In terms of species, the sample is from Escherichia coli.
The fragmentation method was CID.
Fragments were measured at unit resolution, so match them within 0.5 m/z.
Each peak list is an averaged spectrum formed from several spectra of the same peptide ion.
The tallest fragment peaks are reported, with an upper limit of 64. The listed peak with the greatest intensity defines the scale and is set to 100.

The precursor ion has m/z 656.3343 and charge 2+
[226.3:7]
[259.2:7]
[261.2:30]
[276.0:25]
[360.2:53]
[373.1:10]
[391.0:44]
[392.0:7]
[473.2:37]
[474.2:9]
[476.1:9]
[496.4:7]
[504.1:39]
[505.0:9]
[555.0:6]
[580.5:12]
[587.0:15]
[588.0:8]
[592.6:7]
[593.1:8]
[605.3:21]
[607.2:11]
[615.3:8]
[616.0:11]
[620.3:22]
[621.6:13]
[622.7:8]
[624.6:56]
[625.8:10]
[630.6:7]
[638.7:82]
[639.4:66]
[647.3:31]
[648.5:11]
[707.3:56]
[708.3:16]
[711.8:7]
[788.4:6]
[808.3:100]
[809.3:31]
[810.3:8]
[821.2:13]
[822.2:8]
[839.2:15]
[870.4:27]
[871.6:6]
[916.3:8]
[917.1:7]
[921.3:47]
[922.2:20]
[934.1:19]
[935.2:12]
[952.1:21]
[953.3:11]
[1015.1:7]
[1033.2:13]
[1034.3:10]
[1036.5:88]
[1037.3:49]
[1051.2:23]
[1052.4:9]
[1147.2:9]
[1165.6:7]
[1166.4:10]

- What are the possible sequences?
  M(ox)QDLTSFIVNK 99%

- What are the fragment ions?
  261.2: y2 | 360.2: y3 | 473.2: y4 | 620.3: y5 | 707.3: y6 | 808.3: y7 | 921.3: y8 | 1036.5: y9 | 276.0: b2 | 391.0: b3 | 504.1: b4 | 605.3: b5 | 839.2: b7 | 1165.6: b10 | 373.1: b3-H2O | 821.2: b7-H2O | 476.1: a4 | 647.3: precursor-H2O^2+ | 392.0: b3 iso1 | 474.2: y4 iso1 | 505.0: b4 iso1 | 708.3: y6 iso1 | 809.3: y7 iso1 | 922.2: y8 iso1 | 1037.3: y9 iso1

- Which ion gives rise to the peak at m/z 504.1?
  m/z 504.1: b4, the first 4 residues (MQDL), charge 1+.